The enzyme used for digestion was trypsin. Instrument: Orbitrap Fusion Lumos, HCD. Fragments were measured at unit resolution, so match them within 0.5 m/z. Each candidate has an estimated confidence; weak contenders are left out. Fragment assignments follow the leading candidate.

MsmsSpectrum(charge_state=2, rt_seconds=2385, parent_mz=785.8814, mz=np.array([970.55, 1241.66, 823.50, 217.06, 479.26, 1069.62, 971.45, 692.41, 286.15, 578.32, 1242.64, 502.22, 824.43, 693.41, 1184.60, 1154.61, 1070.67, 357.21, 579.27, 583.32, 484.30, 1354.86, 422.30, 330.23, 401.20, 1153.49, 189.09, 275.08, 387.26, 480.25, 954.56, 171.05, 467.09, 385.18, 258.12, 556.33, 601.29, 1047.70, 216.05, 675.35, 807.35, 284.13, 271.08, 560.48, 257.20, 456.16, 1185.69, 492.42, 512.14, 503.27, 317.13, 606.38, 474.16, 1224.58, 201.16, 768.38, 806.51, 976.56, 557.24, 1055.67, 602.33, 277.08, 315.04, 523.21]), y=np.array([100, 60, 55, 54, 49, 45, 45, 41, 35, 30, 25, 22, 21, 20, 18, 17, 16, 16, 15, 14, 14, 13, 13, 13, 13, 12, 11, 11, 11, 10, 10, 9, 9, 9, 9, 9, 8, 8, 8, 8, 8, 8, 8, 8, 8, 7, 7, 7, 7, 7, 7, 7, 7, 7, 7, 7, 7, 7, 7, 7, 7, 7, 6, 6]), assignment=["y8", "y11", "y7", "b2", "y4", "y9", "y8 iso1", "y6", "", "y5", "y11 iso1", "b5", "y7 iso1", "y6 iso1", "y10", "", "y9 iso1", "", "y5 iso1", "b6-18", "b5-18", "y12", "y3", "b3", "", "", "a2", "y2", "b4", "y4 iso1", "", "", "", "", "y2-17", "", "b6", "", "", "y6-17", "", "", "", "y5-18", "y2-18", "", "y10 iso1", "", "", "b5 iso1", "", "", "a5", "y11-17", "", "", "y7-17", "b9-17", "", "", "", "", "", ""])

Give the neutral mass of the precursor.
The expression (m/z − 1.00728) × 2 evaluates to 1569.748 Da.

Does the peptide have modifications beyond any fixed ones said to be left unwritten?
No, none.

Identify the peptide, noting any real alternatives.
TDLGDVFMNVGFQK
Certainty: almost certain

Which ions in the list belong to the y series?
y2, y3, y4, y5, y6, y7, y8, y9, y10, y11 and y12.

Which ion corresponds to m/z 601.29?
The ion b6 accounts for m/z 601.29: the first 6 residues (TDLGDV), charge 1+.

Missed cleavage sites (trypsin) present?
The peptide contains none.